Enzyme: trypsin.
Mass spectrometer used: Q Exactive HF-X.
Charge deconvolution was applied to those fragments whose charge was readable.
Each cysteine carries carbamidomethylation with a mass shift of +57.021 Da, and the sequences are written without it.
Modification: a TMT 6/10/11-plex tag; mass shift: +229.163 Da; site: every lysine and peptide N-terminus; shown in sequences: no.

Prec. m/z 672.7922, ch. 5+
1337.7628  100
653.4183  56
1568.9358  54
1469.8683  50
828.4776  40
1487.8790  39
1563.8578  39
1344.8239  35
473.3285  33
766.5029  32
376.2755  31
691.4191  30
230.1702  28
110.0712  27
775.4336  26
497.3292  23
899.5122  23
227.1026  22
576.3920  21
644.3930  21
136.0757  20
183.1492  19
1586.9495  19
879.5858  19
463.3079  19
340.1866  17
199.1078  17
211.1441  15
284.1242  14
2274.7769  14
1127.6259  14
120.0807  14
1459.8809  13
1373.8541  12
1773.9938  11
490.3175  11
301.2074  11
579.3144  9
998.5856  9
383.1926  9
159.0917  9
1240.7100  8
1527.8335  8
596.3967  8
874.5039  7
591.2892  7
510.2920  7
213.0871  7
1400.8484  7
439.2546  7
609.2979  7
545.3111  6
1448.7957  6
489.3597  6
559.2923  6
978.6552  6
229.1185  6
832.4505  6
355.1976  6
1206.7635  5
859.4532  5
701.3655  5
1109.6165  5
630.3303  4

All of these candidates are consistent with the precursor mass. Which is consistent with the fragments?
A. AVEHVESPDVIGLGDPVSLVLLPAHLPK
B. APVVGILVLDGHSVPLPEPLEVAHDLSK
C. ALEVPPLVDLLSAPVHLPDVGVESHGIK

B; APVVGILVLDGHSVPLPEPLEVAHDLSK.

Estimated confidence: 99%
Peak identities:
110.0712  imm(H)
183.1492  int(PL-CO)
199.1078  int(PE-CO)
211.1441  int(PL)
227.1026  int(PE)
229.1185  int(LD)
230.1702  tag ion
301.2074  b1
340.1866  int(LPE)
376.2755  y1
439.2546  int(PLEV)
463.3079  y2
497.3292  b3
510.2920  int(PLEVA)
576.3920  y3
596.3967  b4
653.4183  b5
691.4191  y4
766.5029  b6
828.4776  y5
879.5858  b7
899.5122  y6
978.6552  b8
998.5856  y7
1109.6165  y8-H2O
1127.6259  y8
1206.7635  b10
1240.7100  y9
1337.7628  y10
1400.8484  b12
1448.7957  y11-H2O
1459.8809  a13
1469.8683  b13-H2O
1487.8790  b13
1563.8578  y12
1568.9358  b14-H2O
1586.9495  b14
1773.9938  y14